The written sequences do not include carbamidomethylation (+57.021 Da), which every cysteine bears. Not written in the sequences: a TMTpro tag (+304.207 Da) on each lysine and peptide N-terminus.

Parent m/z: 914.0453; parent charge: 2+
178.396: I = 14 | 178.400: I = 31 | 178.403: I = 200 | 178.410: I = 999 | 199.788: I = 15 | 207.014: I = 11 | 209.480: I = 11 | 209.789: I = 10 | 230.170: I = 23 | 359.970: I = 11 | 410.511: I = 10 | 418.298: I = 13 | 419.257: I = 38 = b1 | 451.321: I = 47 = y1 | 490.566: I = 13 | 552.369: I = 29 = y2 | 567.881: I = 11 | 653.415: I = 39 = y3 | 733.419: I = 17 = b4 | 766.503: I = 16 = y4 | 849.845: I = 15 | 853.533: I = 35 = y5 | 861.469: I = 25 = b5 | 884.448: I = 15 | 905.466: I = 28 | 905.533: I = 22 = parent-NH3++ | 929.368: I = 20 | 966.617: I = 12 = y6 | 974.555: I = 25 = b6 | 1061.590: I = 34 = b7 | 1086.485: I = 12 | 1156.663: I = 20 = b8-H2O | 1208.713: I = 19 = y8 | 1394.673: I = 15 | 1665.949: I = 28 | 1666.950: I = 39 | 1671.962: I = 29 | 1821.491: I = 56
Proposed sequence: NISNQLSITTK
Certainty: 99%
Mods: only the fixed ones
Elemental formula: C67[13C]14H141N17[15N]4O25
Explained intensity: 19%
Bond coverage: 9 of 10
Organism: Homo sapiens

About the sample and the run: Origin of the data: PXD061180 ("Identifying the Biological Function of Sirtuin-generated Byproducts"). Source organism: Homo sapiens. Sample details: strain: HCT116; material: cell lysate; extract: soluble fraction after 48-58 °C heat gradient; multiplexed treatments: water control, O-acetyl-ADP-ribose, ADP-ribose, nicotinamide, NAD, AMP (1 mM each). The digesting enzyme was trypsin. These are HCD spectra acquired on Orbitrap Fusion Lumos.